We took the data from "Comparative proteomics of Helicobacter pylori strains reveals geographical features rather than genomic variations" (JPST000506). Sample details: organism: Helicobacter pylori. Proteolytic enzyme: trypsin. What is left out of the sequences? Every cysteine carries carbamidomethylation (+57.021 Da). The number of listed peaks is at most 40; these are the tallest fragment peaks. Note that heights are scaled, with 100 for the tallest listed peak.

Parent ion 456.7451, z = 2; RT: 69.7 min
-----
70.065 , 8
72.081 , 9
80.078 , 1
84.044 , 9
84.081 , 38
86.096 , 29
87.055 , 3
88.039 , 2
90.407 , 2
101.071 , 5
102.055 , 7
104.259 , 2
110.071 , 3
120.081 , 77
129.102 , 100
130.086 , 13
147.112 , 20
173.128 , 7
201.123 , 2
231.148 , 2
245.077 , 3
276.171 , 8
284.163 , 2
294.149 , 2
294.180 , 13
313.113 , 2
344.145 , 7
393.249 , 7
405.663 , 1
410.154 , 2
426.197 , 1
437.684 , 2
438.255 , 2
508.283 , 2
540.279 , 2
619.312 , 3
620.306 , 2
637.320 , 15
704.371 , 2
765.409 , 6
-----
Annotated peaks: 72.081 = imm. V; 84.044 = imm. E-H2O; 84.081 = imm. K-NH3; 88.039 = imm. D; 102.055 = imm. E; 120.081 = imm. F; 129.102 = y1-H2O; 130.086 = y1-NH3; 147.112 = y1; 245.077 = internal-ED; 276.171 = b2; 294.180 = y2; 344.145 = internal-EDV; 393.249 = y3; 508.283 = y4; 619.312 = b5; 637.320 = y5; 765.409 = y6
Peptide call: FKEDVFK
Assignment confidence: 99%
Modifications: none | Precursor error: +0.4 ppm | Backbone bonds with an ion: 6 of 6 | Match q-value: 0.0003 | Source protein: Serine--tRNA ligase (serS, P56458) | Protein positions: 214-220 | Taxon: Helicobacter pylori | Measured neutral mass: 911.476 Da | Order not shown by the fragments: none